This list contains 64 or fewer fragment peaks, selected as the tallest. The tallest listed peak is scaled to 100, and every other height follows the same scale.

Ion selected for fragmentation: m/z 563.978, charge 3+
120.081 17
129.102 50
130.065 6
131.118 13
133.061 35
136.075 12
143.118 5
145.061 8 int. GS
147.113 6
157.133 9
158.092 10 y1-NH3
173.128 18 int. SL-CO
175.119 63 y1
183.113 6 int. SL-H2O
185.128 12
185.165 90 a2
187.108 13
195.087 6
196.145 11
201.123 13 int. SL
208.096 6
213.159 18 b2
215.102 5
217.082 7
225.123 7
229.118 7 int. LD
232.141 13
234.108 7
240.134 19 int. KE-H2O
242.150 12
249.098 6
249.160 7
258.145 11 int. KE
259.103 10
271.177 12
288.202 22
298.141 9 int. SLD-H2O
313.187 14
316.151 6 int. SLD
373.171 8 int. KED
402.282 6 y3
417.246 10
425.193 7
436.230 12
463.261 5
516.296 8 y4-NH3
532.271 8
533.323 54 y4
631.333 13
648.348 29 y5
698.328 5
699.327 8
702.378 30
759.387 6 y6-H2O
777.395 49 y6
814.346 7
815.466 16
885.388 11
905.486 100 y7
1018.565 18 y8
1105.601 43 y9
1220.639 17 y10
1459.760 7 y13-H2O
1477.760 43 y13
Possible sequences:
1. VLGSLDSIKEDMKVR (near certain)
Chemical formula: C72H128N20O24S
Intensity explained: 60%
Bonds covered: 10 of 14
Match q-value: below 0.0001

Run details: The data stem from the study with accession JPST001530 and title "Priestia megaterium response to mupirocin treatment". Source organism: Priestia megaterium NBRC 15308 = ATCC 14581. Sample details: strain: NBRC 15308 (ATCC 14581). Protease: trypsin. The experiment used Q Exactive as its mass spectrometer.